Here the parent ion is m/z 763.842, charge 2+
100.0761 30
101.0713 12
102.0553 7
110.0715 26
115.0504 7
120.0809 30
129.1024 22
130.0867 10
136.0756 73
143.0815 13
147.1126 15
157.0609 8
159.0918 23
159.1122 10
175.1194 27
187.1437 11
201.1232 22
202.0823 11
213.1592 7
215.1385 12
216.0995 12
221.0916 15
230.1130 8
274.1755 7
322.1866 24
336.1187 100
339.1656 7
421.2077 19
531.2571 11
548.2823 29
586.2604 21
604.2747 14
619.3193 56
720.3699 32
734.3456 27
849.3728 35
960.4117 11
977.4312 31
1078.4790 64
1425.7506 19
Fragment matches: y1 at 175.12, y2 at 322.19, y4 at 548.28, y5 at 619.32, y6 at 734.35, y7 at 849.37, y8 at 977.43, y9 at 1078.48, b2 at 221.09, b3 at 336.12, y4-17 at 531.26, y8-17 at 960.41, internal IT-28 at 187.14, internal IT at 215.14, internal TQ at 230.11, immonium Q at 101.07, immonium E at 102.06, immonium F at 120.08, immonium Y at 136.08
Possible identities:
1) YGDITQDDAPEFR (99%)
Share of listed intensity explained: 63%; Bonds covered: 10 of 12; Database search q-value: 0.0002; Organism: Drosophila melanogaster

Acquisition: The material is from Drosophila melanogaster. The peptides come from proteins digested with trypsin. Instrument used: Q Exactive. Fragmentation used: HCD.